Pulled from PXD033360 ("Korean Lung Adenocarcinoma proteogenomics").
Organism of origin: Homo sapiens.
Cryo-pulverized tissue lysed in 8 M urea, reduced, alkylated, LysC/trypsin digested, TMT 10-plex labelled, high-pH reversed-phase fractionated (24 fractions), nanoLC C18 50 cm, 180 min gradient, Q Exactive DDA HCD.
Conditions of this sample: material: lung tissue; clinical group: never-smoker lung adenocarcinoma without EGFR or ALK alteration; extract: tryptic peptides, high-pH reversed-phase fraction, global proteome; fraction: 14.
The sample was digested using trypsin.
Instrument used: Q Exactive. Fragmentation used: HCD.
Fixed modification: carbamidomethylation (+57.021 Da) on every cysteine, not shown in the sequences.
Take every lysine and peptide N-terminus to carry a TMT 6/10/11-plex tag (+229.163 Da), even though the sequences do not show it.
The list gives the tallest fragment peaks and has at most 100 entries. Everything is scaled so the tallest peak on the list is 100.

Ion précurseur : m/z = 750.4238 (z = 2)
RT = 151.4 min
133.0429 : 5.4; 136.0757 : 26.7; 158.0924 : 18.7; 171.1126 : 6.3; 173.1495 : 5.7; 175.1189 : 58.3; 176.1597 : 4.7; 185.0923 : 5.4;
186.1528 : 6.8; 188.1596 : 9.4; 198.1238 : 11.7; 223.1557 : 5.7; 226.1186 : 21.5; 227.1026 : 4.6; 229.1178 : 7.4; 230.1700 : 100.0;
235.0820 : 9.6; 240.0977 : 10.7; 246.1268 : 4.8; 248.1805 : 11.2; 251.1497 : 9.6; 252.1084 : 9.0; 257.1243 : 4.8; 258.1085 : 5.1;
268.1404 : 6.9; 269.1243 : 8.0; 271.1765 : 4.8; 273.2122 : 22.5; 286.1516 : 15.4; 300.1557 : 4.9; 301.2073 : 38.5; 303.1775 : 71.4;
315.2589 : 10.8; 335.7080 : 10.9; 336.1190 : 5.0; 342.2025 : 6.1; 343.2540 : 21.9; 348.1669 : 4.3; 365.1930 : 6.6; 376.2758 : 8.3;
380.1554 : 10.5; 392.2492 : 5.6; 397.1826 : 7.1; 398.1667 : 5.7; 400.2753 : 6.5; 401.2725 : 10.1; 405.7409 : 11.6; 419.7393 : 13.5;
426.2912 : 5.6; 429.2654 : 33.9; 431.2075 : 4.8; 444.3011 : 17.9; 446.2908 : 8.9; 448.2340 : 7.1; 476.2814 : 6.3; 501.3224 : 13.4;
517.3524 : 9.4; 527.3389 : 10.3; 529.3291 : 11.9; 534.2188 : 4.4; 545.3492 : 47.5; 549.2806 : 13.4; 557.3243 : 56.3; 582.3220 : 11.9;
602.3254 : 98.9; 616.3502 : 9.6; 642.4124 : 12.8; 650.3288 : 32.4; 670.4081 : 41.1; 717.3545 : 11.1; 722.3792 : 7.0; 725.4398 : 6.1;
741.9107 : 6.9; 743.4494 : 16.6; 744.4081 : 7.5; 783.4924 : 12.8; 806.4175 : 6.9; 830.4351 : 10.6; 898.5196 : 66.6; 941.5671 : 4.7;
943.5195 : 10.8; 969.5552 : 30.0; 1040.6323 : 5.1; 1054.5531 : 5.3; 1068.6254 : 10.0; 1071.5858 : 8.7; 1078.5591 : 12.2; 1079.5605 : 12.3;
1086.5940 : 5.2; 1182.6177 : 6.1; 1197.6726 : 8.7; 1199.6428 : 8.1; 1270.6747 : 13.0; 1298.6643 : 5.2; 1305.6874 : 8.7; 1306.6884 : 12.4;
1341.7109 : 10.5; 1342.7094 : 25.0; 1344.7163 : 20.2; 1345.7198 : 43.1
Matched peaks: y1-NH3 158.09; int. AV 171.11; y1 175.12; int. LD 229.12; intact tag 230.17; int. EQ-H2O 240.10; int. QQ 257.12; int. EQ 258.11; a1 273.21; y2-NH3 286.15; int. LDA 300.16; b1 301.21; y2 303.18; int. LLD 342.20; a2 401.27; b2 429.27; a3 529.33; b3 557.32; y5 602.33; a4 642.41; b4 670.41; y6 717.35; precursor-NH3(2+) 741.91; b5 783.49; y7 830.44; b6 898.52; a7 941.57; y8 943.52; b7 969.56; a8 1040.63; y9-NH3 1054.55; b8 1068.63; y9 1071.59; y10-NH3 1182.62; b9 1197.67; y10 1199.64
Possible peptides:
- AQQLLDAVEQR [firm]
Monoisotopic mass: 1498.8306 Da
Error: +1.6 ppm
Backbone bonds with an ion: 10 of 10
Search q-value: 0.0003
Precursor neutral mass: 1498.833 Da